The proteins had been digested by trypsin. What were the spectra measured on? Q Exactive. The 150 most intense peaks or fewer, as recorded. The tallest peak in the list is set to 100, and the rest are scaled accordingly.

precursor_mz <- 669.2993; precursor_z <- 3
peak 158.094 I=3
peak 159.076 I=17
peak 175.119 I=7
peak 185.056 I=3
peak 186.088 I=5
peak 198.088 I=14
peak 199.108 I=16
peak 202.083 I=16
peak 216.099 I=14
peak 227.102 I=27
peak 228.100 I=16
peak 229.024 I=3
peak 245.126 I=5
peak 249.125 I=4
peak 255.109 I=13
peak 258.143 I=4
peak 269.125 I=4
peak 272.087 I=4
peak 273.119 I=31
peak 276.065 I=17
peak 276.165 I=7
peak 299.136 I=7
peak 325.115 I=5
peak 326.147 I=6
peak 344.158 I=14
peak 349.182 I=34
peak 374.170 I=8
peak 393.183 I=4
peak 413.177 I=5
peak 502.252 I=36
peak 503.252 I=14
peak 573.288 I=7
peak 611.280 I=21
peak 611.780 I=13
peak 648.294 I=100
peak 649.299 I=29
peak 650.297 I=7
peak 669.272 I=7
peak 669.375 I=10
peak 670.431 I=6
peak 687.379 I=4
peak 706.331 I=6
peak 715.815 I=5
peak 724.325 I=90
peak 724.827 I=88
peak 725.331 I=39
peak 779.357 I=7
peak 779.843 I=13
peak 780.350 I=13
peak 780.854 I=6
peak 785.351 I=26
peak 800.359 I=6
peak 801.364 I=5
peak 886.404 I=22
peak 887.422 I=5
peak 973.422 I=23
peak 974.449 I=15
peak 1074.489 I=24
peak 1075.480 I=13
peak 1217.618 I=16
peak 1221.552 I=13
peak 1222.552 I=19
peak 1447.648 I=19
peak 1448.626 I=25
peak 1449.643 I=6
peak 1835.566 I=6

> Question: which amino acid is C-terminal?
Residue: arginine (R).

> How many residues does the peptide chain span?
The peptide is 20 residues long.

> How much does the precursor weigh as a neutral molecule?
Using (m/z − 1.00728) × 3, the mass is 2004.876 Da.

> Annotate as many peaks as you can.
175.119: y1, 349.182: y3, 648.294: y6, 393.183: y7^2, 886.404: y8, 973.422: y9, 1074.489: y10, 611.280: y11^2, 1447.648: y13, 724.325: y13^2, 159.076: b2, 216.099: b3, 273.119: b4, 344.158: b5, 785.351: b9, 1221.552: b13, 158.094: y1-NH3, 245.126: y2-NH3, 715.815: y13-NH3^2, 779.357: y14-H2O^2, 779.843: y14-NH3^2, 198.088: b3-H2O, 255.109: b4-H2O, 326.147: b5-H2O, 413.177: b6-H2O, 186.088: internal GGA, 199.108: internal PE-CO, 202.083: internal SGG, 227.102: internal PE, 249.125: internal FT, 374.170: internal PEF, 611.780: y11^2 isotope, 649.299: y6 isotope, 650.297: y6 2nd isotope, 724.827: y13^2 isotope, 725.331: y13^2 2nd isotope, 780.350: y14-NH3^2 isotope, 780.854: y14-NH3^2 2nd isotope, 1222.552: b13 isotope

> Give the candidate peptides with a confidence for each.
ASGGASQPEFTSTHPSDSSR (0.99)

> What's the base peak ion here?
m/z 648.294 represents y6, namely the last 6 residues (PSDSSR), charge 1+.

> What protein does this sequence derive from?
Peptidase M48 domain-containing protein (PA4632, Q9HVF9), residues 232 to 251.